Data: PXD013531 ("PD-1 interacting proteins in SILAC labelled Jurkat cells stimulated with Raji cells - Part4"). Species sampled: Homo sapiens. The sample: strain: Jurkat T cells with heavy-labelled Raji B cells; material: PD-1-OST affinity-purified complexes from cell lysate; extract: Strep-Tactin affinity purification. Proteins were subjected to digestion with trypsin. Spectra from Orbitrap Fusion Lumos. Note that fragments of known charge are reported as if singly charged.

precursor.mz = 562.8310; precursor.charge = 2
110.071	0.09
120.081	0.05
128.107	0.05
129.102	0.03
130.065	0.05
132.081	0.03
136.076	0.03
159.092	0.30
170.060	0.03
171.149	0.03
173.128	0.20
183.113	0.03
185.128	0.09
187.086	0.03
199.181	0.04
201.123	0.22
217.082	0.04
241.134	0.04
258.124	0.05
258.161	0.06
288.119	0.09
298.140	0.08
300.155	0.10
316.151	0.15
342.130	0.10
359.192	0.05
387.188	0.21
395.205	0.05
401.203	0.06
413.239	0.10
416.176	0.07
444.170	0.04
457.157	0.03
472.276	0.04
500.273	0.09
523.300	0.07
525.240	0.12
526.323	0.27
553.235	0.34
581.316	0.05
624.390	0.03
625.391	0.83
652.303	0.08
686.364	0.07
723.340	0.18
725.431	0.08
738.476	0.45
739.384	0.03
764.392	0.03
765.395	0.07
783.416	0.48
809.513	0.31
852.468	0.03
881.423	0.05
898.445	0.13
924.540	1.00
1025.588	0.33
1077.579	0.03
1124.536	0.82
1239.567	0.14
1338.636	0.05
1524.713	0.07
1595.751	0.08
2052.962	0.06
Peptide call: VTDAIVLLDR[Label:13C(6)15N(4)] 99%
Modified residues: a heavy SILAC label on R10 | Elemental formula: C43[13C]6H87N9[15N]4O16 | Share of listed intensity explained: 52% | Cleavages seen: 9 of 9 | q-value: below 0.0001 | Protein: Uridine 5'-monophosphate synthase (UMPS, P11172) | Organism: Homo sapiens | Order not fixed by the main ion series: none
Explained peaks: 173.128 a2; 183.113 b2-H2O; 185.128 y1; 201.123 b2; 217.082 int TD; 288.119 int TDA; 298.140 b3-H2O; 300.155 y2; 316.151 b3; 359.192 a4; 387.188 b4; 401.203 int TDAI; 413.239 y3; 472.276 a5; 500.273 b5; 526.323 y4; 625.391 y5; 738.476 y6; 809.513 y7; 924.540 y8; 1025.588 y9